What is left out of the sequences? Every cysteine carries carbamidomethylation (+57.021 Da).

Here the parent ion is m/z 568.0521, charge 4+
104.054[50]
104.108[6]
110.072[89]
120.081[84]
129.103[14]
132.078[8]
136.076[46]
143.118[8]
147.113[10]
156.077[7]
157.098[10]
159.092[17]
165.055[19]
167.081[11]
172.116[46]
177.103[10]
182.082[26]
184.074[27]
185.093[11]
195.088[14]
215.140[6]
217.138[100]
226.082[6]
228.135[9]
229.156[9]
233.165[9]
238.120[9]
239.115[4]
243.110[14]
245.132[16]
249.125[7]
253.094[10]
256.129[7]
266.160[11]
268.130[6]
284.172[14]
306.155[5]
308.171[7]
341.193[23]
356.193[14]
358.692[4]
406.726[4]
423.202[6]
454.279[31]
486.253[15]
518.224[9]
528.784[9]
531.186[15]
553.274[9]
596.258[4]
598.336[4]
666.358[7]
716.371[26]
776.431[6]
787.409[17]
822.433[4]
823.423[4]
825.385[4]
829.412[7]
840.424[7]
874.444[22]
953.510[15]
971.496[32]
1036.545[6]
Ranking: {"MLNQLVHTFLTPSAFDIGHK": "fairly confident"}
PTMs: none
Mass error: +3.0 ppm
Explained intensity: 65%
Bond coverage: 9 of 19
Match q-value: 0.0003
From protein: Dynein heavy chain, cytoplasmic (ro-1, P45443)
Protein positions: 4257-4276
Species: Neurospora crassa
Peak assignments: [(104.054, "immonium M"), (110.072, "immonium H"), (120.081, "immonium F"), (129.103, "y_1-H2O"), (147.113, "y_1"), (157.098, "int. PS-CO"), (167.081, "int. PS-H2O"), (185.093, "int. PS"), (195.088, "int. GH"), (215.140, "int. LT"), (217.138, "a_2"), (228.135, "int. LN"), (238.120, "int. PSA-H2O"), (239.115, "int. HT"), (243.110, "int. NQ"), (245.132, "b_2"), (249.125, "int. TF"), (256.129, "int. PSA"), (266.160, "y_2-H2O"), (284.172, "y_2"), (308.171, "int. IGH"), (341.193, "y_3"), (356.193, "int. LNQ"), (358.692, "y_6++"), (423.202, "int. DIGH"), (454.279, "y_4"), (486.253, "y_9++"), (518.224, "int. PSAFD"), (716.371, "y_6"), (787.409, "y_7"), (874.444, "y_8"), (971.496, "y_9")]

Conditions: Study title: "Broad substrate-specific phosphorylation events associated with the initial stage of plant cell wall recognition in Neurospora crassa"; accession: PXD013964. The sample material stems from Neurospora crassa. Experimental condition: strain: FGSC 2489; genotype: wild type; medium: Vogel's salts, pre-grown on 2% sucrose; treatment: D-xylose; dose: 2 mM; time: 2 minute. The sample was digested using trypsin. Measured on Q Exactive.